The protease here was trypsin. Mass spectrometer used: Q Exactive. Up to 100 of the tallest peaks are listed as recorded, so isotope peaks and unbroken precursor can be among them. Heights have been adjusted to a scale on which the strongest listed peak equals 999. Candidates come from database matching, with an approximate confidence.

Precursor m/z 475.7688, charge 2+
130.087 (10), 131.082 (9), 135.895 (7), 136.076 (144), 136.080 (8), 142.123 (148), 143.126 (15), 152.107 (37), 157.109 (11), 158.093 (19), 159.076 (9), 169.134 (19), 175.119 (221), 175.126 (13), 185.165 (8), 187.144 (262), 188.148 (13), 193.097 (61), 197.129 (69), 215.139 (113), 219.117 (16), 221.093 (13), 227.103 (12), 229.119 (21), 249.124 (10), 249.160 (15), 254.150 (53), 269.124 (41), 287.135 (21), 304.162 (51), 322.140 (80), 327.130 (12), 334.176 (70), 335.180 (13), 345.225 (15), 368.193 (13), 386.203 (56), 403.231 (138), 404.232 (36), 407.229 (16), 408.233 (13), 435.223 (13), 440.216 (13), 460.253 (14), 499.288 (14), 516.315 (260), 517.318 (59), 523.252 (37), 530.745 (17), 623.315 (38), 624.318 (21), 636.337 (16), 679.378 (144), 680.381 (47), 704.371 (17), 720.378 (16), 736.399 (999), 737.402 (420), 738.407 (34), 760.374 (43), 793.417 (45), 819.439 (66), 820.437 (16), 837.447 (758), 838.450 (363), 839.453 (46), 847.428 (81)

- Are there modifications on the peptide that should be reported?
  No reportable modification.

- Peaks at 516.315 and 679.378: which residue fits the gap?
  Here the gap is 163.063, a match for tyrosine (Y) with its residue mass of 163.063.

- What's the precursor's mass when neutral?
  949.523 Da, i.e. (m/z − 1.00728) × 2.

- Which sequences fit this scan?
  ITGYIVER (high, 99%)

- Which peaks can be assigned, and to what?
  y6 736.399, y7 837.447, y6 M+1 737.402, y7 M+1 838.450, a2 187.144, y4 516.315, y1 175.119, y5 679.378, imm Y 136.076, y3 403.231, b2 215.139, int(TGY) 322.140, int(GYI) 334.176, b2-H2O 197.129, y7-H2O 819.439, int(GY-CO) 193.097, y4 M+1 517.318, y3-NH3 386.203, b3-H2O 254.150, y2 304.162, y5 M+1 680.381, y7 M+2 839.453, y3 M+1 404.232, y6 M+2 738.407, int(VE) 229.119, y2-NH3 287.135, y1-NH3 158.093, a4 407.229, y7-H2O M+1 820.437, y4-NH3 499.288, b4 435.223, a2 M+1 188.148, int(GYI) M+1 335.180, int(GY) 221.093, y1-H2O 157.109, int(TG) 159.076, int(TG-CO) 131.082

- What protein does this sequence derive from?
  Titin (Ttn, A2ASS6), residues 27505 to 27512.